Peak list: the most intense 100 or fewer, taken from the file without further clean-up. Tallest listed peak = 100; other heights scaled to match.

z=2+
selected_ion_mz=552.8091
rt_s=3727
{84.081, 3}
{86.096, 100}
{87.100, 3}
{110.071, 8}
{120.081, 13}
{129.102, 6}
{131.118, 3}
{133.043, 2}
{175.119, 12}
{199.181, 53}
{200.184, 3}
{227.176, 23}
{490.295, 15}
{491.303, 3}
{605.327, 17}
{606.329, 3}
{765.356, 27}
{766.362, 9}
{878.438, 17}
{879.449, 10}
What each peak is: immonium L/I = 86.096 | immonium L/I iso1 = 87.100 | immonium C(cam) = 133.043 | y(1) = 175.119 | a(2) = 199.181 | a(2) iso1 = 200.184 | b(2) = 227.176 | y(4) = 490.295 | y(4) iso1 = 491.303 | y(5) = 605.327 | y(5) iso1 = 606.329 | y(6) = 765.356 | y(6) iso1 = 766.362 | y(7) = 878.438 | y(7) iso1 = 879.449
Proposed peptide: LLLC[+57.0215]DTTLR
Estimated probability: 99%
Chemical formula: C47H85N13O15S
Precursor error: +2.5 ppm
Share of listed intensity explained: 90%
Neutral mass: 1103.604 Da
Order taken from the database: T6-L8

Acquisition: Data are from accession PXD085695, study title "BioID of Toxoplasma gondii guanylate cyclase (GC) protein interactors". Sample: Toxoplasma gondii RH. Experimental condition: strain: RH; material: tachyzoites (purified from human foreskin fibroblasts); treatment: biotin 160 µM; time: 18 h; medium: D10 medium on human foreskin fibroblasts; extract: streptavidin pull-down of biotinylated proteins, on-bead trypsin digest. Proteolysis was carried out with trypsin. Mass spectrometer used: Q Exactive.